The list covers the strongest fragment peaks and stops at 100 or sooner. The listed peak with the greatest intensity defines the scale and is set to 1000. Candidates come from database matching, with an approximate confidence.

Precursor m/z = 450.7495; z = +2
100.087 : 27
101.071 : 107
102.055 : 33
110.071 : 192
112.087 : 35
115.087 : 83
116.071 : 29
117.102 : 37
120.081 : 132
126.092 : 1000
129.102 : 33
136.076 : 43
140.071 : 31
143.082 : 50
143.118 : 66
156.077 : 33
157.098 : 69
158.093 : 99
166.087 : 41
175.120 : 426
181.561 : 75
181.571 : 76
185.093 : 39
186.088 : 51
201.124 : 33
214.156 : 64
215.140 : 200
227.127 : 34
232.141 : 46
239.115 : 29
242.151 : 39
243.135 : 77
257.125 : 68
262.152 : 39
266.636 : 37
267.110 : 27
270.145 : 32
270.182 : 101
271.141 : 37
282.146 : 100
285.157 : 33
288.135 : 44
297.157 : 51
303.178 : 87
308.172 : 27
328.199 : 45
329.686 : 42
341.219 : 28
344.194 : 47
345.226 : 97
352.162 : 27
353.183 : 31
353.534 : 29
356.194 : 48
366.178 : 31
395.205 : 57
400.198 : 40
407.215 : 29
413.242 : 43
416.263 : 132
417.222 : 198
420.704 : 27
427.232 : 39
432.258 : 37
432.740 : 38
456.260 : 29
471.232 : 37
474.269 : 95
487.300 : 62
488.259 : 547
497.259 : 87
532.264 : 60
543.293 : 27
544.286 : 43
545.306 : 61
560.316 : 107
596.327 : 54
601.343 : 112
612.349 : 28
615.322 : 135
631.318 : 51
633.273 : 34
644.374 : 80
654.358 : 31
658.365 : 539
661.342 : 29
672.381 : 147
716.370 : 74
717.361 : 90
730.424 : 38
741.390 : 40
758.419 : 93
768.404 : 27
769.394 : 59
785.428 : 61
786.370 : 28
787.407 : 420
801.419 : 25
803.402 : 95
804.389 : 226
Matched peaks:
mz,ion
175.120,y1
232.141,y2
303.178,y3
417.222,y4
488.259,y5
658.365,y6
329.686,y6++
787.407,y7
243.135,b2
413.242,b3
158.093,y1-NH3
400.198,y4-NH3
471.232,y5-NH3
769.394,y7-H2O
215.140,a2
257.125,internal-ANA
356.194,internal-K(+42.01)AN
427.232,internal-K(+42.01)ANA
102.055,immonium E
112.087,immonium R-NH3
126.092,immonium K(ac)-NH3
143.118,immonium K(ac)
Best hit: IEK(+42.01)ANAGR (0.99)
Formula: C37H65N13O13; Theoretical neutral mass: 899.4825 Da; Error: +2.2 ppm; Backbone bonds with an ion: 7 of 7

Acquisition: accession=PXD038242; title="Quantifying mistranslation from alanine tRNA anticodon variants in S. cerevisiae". Sample species: Saccharomyces cerevisiae. The protein sample was treated with trypsin for digestion. Mass spectrometer: Orbitrap Eclipse. Fragmentation method: HCD.